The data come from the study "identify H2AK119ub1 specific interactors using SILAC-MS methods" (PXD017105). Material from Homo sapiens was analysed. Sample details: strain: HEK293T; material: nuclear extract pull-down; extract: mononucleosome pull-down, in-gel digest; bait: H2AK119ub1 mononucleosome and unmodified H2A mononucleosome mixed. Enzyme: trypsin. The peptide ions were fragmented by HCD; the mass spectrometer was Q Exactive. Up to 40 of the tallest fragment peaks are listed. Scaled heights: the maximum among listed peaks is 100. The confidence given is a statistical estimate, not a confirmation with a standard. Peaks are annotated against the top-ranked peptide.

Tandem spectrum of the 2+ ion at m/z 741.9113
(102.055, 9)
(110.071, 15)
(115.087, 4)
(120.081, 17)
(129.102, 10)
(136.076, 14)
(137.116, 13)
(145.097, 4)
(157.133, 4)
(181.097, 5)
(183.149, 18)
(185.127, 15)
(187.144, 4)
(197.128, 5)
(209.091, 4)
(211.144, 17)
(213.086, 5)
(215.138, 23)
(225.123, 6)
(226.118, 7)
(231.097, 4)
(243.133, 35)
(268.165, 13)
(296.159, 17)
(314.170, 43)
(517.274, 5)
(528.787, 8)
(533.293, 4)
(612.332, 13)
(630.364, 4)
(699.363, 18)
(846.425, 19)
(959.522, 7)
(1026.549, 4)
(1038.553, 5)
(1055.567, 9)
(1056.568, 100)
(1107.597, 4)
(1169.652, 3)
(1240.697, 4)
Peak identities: 185.13 y1+ +R[+10.0083] | 612.33 y6+ | 699.36 y7+ +S | 846.43 y8+ +F | 959.52 y9+ +L | 1056.57 y10+ +P | 528.79 y10++ | 1169.65 y11+ +L | 1240.70 y12+ +A | 243.13 b2+ +EL | 314.17 b3+ +A | 1038.55 y10-H2O+ | 225.12 b2-H2O+ | 296.16 b3-H2O+ | 102.06 a1+ | 215.14 a2+ | 183.15 LP-CO internal | 211.14 LP internal | 120.08 immonium F
Ranked matches: {"ELALPLFSPATASR[+10.0083]": 0.99}
Formula: C61[13C]6H109N13[15N]4O20 | Matched intensity: 73% | Bonds covered: 8 of 13 | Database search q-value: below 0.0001 | Order not shown by the fragments: E1-L2, P9-S13